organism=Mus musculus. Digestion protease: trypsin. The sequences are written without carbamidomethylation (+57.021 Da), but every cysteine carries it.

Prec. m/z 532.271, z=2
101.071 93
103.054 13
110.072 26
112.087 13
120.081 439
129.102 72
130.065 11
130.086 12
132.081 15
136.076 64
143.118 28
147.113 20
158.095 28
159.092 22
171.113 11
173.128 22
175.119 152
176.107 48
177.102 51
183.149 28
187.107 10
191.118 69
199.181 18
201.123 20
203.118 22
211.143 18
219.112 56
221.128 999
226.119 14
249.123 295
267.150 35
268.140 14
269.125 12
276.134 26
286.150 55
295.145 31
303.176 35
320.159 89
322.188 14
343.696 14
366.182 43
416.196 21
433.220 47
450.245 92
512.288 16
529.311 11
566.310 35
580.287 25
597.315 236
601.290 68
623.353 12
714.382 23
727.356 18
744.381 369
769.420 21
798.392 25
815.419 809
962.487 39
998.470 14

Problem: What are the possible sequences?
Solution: TFAFFFQR
How sure: confident, 99%
Also possible: none close

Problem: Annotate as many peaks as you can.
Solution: 221.128 (a2); 815.419 (y6); 120.081 (immonium F); 744.381 (y5); 249.123 (b2); 597.315 (y4); 175.119 (y1); 101.071 (immonium Q); 450.245 (y3); 320.159 (b3); 191.118 (internal FA-CO); 219.112 (internal FA); 286.150 (y2-NH3); 433.220 (y3-NH3); 366.182 (internal FAF); 962.487 (y7); 267.150 (internal FF-CO); 303.176 (y2); 295.145 (internal FF); 158.095 (y1-NH3); 276.134 (internal FQ); 798.392 (y6-NH3); 580.287 (y4-NH3); 727.356 (y5-NH3); 112.087 (immonium R-NH3)

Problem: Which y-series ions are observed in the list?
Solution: y1, y2, y3, y4, y5, y6 and y7.